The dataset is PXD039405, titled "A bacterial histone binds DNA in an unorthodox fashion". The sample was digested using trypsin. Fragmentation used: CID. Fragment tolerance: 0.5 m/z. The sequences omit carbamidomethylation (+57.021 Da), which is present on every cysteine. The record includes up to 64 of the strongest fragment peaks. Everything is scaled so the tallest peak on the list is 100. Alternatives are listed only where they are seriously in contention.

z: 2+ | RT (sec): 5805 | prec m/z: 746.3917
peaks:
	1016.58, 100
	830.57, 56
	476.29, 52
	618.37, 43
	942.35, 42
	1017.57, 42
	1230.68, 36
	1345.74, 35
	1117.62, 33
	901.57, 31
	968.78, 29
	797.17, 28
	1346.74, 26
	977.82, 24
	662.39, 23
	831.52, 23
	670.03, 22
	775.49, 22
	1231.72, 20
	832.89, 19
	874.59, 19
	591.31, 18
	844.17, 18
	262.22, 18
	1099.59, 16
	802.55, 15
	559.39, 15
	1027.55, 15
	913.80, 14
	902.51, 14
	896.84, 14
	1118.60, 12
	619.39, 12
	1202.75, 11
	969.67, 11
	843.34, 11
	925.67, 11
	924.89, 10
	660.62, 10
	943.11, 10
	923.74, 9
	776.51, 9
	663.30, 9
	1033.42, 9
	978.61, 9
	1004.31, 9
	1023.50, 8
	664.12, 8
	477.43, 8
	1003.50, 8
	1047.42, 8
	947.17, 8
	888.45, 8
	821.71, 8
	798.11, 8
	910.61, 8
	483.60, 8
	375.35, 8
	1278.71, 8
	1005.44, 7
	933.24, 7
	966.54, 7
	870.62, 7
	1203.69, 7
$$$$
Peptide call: GRFQEVIADTIDK
Estimated probability: 99%
Other possibilities: none
Monoisotopic mass: 1490.7729 Da
Precursor error: -2.7 ppm
Explained intensity: 63%
Species: Bdellovibrio bacteriovorus
Precursor neutral mass: 1490.769 Da
Marked peaks: {"y2+": 262.22, "y3+": 375.35, "y4+": 476.29, "y5+": 591.31, "y6+": 662.39, "y7+": 775.49, "y8+": 874.59, "y9+": 1003.50, "y11+": 1278.71, "b5+": 618.37, "b7+": 830.57, "b8+": 901.57, "b9+": 1016.58, "b10+": 1117.62, "b10++": 559.39, "b11+": 1230.68, "b12+": 1345.74, "b10-H2O+": 1099.59, "a7+": 802.55, "a11+": 1202.75, "y4+ M+1": 477.43, "b5+ M+1": 619.39, "y6+ M+1": 663.30, "y7+ M+1": 776.51, "b7+ M+1": 831.52, "b8+ M+1": 902.51, "b9+ M+1": 1017.57, "b10+ M+1": 1118.60, "b11+ M+1": 1231.72, "b12+ M+1": 1346.74}